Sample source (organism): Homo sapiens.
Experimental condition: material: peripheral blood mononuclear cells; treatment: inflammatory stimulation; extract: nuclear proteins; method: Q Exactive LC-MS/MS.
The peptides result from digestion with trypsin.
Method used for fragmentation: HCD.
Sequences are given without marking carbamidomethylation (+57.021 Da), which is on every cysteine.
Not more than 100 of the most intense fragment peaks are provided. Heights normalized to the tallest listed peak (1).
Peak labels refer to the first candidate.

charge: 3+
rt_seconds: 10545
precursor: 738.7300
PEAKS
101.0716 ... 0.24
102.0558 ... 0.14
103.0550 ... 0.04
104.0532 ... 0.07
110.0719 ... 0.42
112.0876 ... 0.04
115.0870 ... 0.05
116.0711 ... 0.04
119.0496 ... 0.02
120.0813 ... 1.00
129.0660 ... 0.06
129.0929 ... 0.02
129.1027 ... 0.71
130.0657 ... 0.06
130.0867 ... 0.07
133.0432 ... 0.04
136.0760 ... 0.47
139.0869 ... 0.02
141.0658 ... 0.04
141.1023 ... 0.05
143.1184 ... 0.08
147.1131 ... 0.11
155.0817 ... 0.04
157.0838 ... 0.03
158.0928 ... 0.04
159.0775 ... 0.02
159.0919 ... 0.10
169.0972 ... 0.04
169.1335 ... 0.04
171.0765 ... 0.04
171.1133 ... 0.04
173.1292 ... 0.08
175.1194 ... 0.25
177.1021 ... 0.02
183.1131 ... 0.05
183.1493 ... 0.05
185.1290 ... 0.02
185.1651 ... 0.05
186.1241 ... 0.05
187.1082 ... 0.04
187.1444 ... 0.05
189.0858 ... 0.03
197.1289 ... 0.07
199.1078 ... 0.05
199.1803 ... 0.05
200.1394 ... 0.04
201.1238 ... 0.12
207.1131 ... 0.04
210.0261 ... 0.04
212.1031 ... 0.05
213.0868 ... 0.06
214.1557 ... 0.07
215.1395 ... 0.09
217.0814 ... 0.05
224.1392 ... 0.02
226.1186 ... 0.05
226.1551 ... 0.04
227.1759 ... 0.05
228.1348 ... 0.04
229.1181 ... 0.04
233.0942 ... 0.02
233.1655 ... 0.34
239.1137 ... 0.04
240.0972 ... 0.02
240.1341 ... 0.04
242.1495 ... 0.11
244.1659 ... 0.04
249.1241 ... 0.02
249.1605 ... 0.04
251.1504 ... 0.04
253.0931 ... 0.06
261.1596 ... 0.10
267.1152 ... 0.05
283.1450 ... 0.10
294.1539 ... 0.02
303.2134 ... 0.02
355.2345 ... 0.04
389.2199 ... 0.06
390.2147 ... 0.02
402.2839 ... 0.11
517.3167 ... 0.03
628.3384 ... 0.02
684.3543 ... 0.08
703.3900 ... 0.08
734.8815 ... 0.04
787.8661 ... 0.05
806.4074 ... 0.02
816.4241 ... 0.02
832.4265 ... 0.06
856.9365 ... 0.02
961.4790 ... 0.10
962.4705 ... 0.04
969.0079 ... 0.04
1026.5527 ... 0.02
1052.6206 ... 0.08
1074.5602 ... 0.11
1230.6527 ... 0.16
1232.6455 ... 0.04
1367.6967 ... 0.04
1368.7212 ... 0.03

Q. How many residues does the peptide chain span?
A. The peptide has 18 residues.

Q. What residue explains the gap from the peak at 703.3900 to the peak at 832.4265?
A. Spacing 129.0365 -> glutamate (E), residue mass 129.0426.

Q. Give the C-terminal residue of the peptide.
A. That is arginine (R).

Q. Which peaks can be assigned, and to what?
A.
- 175.12: y1
- 303.21: y2
- 402.28: y3
- 517.32: y4
- 703.39: y5
- 832.43: y6
- 961.48: y7
- 1074.56: y8
- 1230.65: y10
- 1367.70: y11
- 684.35: y11++
- 734.88: y12++
- 856.94: y14++
- 261.16: b2
- 389.22: b3
- 158.09: y1-NH3
- 969.01: y16-NH3++
- 233.17: a2
- 294.15: internal-HGV
- 355.23: internal-LQL
- 101.07: immonium Q
- 102.06: immonium E
- 104.05: immonium M
- 110.07: immonium H
- 112.09: immonium R-NH3
- 120.08: immonium F
- 159.09: immonium W

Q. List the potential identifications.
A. FLQLLMTHGVLEEWDVKR
Reliability: firm

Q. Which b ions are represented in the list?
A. b2 and b3.

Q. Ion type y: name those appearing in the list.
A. y1, y2, y3, y4, y5, y6, y7, y8, y10, y11, y12 and y14.

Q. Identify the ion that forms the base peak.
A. Peak m/z 120.0813 -> immonium F: the immonium ion of phenylalanine.